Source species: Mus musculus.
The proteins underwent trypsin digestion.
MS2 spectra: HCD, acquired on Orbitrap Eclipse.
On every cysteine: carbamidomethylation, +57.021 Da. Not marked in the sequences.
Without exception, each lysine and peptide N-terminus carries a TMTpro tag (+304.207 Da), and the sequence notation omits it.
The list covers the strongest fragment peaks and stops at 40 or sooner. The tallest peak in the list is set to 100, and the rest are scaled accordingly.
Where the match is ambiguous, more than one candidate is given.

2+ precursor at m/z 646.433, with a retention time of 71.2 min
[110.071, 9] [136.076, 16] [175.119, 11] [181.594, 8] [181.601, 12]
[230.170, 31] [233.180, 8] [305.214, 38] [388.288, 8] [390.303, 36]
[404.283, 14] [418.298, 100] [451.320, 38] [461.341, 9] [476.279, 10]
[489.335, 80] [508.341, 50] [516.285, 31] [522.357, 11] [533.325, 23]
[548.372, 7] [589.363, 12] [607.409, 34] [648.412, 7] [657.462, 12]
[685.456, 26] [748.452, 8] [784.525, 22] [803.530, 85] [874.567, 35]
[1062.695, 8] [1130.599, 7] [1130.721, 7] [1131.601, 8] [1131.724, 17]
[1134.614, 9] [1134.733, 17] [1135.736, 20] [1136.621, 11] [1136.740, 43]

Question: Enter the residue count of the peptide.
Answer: Length: 7 residues.

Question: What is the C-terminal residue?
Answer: Lysine, written K.

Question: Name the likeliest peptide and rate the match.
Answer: LAPVVGK 98%

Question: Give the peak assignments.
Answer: [(305.21, "cleaved tag"), (390.30, "a(1)"), (418.30, "b(1)"), (451.32, "y(1)"), (461.34, "a(2)"), (489.34, "b(2)"), (508.34, "y(2)"), (607.41, "y(3)"), (657.46, "a(4)"), (685.46, "b(4)"), (784.53, "b(5)"), (803.53, "y(5)"), (874.57, "y(6)")]

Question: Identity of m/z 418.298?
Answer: m/z 418.298 is b(1): the first residue (L), charge 1+.